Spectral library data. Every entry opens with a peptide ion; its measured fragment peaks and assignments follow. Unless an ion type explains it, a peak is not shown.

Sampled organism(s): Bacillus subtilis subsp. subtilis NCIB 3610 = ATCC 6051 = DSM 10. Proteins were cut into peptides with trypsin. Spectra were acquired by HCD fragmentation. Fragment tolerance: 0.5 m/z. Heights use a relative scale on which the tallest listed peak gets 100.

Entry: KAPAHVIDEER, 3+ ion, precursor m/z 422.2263
253.23	37	b5²⁺
302.74	11	b6²⁺
304.15	40	y2
433.09	30	y3
433.99	7	y3 M+1
449.41	63	y7²⁺
485.03	14	y8²⁺
505.22	29	b5
506.18	6	b5 M+1
533.49	60	y9²⁺
548.18	50	y4
549.20	14	y4 M+1
568.91	55	y10²⁺
661.19	100	y5
662.27	24	y5 M+1
760.26	55	y6
761.27	18	y6 M+1
897.35	12	y7
898.29	4	y7 M+1
968.30	8	y8
Reliability: 0.99

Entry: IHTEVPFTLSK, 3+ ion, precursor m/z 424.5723
223.10	8	a2
234.16	69	y2
251.15	58	b2
324.14	9	a3
334.12	13	b3-H2O
346.90	100	y6²⁺
352.16	21	b3
353.23	5	b3 M+1
396.11	9	y7²⁺
448.20	54	y4
449.19	21	y4 M+1
463.16	26	b8²⁺ or b4-H2O
481.18	60	b4
482.23	22	b4 M+1
580.17	54	b5 or y10²⁺
595.22	35	y5
692.21	32	y6
Reliability: 0.99

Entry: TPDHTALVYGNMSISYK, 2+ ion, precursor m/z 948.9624
310.16	79	y2
397.13	100	y3
423.15	28	a4
451.19	32	b4
510.19	42	y4
552.10	35	b5
718.23	26	b7-H2O
736.34	42	b7
835.33	65	b8
899.33	56	y8
900.19	27	y8 M+1
940.16	25	p-H2O²⁺
1062.46	60	y9
1063.49	30	y9 M+1
1161.48	46	y10
1162.45	24	y10 M+1
1169.48	35	b11
Reliability: 0.99

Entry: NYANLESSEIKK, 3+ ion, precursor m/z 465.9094
250.13	100	a2
275.23	32	y2
278.16	19	b2
346.28	39	y6²⁺
349.11	19	b3
388.23	23	y3
410.82	23	y7²⁺
463.06	16	b4
517.19	22	y4
524.21	25	y9²⁺
559.91	36	y10²⁺
561.25	16	b10²⁺
604.27	27	y5
641.52	14	y11²⁺
691.30	81	y6
692.31	31	y6 M+1
820.29	49	y7
821.34	22	y7 M+1
933.50	16	y8
Reliability: 0.99